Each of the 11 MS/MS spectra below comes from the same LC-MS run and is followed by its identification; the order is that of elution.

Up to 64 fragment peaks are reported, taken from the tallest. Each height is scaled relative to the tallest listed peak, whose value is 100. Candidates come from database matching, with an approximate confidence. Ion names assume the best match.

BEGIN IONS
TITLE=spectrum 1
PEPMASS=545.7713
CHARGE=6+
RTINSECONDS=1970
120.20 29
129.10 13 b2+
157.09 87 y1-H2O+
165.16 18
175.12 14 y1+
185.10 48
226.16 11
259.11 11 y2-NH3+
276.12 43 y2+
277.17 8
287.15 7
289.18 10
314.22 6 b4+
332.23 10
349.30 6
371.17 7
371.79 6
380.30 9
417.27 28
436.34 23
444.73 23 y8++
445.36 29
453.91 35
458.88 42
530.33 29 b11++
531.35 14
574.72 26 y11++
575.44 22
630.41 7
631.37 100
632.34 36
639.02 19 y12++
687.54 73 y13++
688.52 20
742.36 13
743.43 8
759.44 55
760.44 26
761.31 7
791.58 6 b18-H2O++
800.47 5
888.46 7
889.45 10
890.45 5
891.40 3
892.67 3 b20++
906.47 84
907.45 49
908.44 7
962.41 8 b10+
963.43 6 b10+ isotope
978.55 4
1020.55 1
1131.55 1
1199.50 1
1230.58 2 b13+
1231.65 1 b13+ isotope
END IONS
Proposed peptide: GAQGEPHDVAPNGPSAGGLAIPQSSSSSSRPPTR (prob. 0.90)
Chemical formula: C135H217N45O50

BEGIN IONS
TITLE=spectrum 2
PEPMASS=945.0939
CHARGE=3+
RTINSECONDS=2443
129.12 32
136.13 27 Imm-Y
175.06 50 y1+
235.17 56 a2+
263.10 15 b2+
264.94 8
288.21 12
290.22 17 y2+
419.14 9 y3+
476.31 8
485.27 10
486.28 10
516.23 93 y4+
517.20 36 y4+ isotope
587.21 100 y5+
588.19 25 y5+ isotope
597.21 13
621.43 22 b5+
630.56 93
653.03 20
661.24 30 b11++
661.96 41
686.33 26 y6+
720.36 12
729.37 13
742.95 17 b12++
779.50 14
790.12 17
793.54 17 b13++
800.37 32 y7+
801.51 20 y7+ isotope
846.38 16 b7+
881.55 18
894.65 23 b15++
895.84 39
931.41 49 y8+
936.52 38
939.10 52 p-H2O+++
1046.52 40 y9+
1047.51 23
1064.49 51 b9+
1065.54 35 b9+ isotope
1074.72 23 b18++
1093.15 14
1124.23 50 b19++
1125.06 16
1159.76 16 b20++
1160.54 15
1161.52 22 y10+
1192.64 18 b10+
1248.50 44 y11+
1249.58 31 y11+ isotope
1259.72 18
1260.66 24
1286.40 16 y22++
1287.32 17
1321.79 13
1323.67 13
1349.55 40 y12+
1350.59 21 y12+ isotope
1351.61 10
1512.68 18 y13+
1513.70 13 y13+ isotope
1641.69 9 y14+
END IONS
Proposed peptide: YVSDRPQAFKEYTSDDMNVAPEDR (prob. 0.99)
Chemical formula: C121H181N33O44S

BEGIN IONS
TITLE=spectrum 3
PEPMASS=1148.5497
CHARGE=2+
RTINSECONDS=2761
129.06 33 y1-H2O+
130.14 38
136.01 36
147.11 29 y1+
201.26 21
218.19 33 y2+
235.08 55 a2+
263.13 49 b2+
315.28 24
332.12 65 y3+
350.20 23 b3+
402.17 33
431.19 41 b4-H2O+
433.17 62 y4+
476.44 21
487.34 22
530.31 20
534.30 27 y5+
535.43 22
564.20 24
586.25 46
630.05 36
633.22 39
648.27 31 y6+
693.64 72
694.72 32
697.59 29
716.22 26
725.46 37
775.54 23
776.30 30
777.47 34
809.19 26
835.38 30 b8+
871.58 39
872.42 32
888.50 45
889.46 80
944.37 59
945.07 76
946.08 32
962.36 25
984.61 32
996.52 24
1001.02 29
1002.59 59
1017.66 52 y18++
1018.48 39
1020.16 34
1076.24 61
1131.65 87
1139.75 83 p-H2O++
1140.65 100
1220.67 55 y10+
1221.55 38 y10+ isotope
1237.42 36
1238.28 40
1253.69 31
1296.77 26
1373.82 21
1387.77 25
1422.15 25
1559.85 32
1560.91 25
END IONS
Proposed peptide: YVSVCEGPLKEQEWNTTNAK (prob. 0.90)

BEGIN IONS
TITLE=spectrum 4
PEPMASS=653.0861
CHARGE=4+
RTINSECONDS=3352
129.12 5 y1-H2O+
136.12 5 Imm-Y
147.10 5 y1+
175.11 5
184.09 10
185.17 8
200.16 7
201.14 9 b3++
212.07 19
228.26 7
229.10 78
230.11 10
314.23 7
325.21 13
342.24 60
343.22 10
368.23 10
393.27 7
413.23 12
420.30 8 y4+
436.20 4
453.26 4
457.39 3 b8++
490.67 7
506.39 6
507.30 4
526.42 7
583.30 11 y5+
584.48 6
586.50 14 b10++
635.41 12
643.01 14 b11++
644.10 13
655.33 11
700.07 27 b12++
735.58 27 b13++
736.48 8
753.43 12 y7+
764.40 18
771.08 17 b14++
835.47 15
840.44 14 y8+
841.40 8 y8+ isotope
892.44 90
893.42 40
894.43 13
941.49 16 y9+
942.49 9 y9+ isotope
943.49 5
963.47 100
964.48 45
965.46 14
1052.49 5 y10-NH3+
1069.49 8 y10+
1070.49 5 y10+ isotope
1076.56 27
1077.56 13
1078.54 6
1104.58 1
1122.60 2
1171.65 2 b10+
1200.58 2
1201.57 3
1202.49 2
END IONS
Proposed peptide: ERDKVLTAEELNAAQTSVAYGCIK (prob. 0.90)

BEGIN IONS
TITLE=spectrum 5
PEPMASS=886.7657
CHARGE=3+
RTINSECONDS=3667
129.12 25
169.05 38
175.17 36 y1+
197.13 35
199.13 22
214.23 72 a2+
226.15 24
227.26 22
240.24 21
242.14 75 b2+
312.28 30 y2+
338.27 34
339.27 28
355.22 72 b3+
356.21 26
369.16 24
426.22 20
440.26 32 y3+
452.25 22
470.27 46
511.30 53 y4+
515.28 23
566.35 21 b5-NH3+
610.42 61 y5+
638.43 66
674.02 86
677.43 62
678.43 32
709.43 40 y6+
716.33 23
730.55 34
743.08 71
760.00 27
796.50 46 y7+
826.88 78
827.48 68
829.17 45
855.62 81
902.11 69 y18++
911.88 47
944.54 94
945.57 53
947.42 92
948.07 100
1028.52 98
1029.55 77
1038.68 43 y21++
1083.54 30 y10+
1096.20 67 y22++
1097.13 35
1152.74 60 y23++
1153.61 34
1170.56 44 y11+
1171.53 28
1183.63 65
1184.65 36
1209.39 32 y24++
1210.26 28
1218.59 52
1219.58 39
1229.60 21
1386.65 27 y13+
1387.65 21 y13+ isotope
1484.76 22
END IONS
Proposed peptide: QLLLDCGLGNGSTSESGTESVVAQHR (prob. 0.90)

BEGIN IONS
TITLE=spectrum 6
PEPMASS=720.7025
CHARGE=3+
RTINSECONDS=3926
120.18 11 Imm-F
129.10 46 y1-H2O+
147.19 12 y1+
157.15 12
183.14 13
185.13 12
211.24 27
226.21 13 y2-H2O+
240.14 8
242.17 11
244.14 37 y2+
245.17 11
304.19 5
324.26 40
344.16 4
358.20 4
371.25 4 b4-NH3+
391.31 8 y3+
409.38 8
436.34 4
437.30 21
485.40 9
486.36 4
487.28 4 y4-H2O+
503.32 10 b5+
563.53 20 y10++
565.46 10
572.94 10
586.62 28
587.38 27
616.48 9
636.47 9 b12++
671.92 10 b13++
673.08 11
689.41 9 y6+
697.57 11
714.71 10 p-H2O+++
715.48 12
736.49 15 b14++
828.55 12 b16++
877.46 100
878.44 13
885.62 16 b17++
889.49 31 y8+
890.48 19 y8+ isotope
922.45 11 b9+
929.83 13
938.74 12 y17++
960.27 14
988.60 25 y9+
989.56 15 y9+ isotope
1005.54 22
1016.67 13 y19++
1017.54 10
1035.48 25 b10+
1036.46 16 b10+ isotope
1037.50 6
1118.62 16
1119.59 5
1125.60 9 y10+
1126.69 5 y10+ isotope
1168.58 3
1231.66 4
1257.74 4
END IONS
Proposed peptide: KGVCDQSFGIHVAELANFPK (prob. 0.90)

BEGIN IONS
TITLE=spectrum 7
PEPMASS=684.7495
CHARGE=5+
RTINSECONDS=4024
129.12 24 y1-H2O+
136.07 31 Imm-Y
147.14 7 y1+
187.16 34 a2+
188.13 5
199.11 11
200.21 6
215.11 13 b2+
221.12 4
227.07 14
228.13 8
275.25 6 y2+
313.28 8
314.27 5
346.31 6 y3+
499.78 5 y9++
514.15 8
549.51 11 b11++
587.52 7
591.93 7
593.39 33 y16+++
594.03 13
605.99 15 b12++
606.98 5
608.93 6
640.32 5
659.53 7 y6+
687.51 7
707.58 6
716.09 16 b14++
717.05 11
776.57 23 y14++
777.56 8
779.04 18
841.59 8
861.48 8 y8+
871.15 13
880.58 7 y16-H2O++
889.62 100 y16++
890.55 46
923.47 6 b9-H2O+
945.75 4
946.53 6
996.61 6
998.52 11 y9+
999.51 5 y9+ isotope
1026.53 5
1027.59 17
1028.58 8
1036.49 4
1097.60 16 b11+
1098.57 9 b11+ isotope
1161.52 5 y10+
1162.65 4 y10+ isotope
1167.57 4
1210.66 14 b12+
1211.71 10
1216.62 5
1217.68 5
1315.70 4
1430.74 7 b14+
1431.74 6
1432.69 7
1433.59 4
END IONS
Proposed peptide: TLSALRSPDVGLYGVIPECGETYHSDLAEAKK (prob. 0.90)

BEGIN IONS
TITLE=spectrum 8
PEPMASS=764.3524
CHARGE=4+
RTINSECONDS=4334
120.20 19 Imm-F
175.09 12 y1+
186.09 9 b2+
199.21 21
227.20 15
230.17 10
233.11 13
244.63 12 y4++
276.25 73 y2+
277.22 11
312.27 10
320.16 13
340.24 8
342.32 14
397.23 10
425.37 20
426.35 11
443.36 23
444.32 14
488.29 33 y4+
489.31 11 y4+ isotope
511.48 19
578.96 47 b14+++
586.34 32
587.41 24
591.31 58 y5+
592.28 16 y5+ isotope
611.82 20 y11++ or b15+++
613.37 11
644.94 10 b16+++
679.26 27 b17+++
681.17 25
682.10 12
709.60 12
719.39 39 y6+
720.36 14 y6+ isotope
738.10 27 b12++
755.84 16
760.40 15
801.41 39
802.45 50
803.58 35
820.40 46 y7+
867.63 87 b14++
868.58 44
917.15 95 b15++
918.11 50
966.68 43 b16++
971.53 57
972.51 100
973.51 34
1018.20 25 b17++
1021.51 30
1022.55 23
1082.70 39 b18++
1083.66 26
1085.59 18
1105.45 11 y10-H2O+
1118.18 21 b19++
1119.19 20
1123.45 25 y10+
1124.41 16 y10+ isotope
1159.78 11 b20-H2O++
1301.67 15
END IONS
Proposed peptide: ANFDKESERHFIMQVVCEATQCPDTR (prob. 0.90)

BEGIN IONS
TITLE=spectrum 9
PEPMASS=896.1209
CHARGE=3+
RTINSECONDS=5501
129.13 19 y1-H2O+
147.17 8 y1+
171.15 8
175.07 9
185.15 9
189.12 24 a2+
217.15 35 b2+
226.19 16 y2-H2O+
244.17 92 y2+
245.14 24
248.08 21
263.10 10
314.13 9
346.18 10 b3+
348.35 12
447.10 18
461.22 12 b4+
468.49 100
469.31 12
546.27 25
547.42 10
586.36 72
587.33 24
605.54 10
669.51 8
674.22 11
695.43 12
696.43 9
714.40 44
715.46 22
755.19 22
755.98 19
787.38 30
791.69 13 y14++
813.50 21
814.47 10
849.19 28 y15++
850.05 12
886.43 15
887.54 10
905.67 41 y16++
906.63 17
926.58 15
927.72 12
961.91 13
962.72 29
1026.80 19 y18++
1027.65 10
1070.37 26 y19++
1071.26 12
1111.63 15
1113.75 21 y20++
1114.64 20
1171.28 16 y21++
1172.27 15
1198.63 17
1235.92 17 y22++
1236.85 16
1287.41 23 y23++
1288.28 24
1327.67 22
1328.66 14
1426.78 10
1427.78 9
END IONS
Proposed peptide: ICEDSSELLDSDALNRPLNIMIPK (prob. 0.90)

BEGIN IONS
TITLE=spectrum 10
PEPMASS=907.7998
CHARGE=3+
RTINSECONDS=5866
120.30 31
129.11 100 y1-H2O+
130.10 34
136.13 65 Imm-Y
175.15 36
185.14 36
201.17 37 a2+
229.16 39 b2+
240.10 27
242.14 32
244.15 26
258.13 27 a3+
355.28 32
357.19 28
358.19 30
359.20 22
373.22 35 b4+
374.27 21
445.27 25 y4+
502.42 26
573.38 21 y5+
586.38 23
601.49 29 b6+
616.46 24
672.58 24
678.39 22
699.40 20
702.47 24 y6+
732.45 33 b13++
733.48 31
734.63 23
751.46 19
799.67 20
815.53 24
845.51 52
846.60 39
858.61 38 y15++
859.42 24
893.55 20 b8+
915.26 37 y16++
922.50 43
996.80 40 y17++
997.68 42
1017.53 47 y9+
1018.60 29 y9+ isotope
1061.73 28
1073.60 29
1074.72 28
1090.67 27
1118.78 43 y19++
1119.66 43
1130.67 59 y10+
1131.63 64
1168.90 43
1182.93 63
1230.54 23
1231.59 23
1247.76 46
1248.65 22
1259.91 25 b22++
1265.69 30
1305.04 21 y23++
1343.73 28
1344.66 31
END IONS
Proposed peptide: LDGSLDEYLSLQEQLTDVEKLQGK (prob. 0.99)
Chemical formula: C118H193N29O44

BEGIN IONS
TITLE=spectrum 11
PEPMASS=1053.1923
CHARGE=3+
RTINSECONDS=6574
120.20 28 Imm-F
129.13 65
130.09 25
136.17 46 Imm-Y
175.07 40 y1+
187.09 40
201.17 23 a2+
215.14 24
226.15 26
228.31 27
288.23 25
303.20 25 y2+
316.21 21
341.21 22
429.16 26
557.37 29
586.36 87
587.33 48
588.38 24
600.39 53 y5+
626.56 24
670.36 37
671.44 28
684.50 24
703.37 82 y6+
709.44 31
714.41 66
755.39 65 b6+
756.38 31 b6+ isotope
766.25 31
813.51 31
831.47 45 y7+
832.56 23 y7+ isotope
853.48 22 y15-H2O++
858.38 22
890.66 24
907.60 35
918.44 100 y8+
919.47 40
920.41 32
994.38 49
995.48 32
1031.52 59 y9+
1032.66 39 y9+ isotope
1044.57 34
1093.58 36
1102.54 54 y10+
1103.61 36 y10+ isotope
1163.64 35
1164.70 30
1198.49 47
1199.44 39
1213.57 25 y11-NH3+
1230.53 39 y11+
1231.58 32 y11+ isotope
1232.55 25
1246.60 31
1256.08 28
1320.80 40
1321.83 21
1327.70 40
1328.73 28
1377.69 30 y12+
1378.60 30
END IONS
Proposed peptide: DLRLEQPYFSANAQFFQALSQCPSLQR (prob. 0.90)

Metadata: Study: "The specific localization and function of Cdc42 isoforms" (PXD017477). The sample under study is from Homo sapiens. Conditions of this sample: strain: HEK; material: cell lysate; extract: GFP-Trap immunoprecipitation, on-bead trypsin/LysC digest; time: 2 days after transfection. Proteolytic enzyme: trypsin. Recorded with HCD fragmentation (instrument: Orbitrap Fusion). The fragment scans are low resolution (about ±0.5 m/z).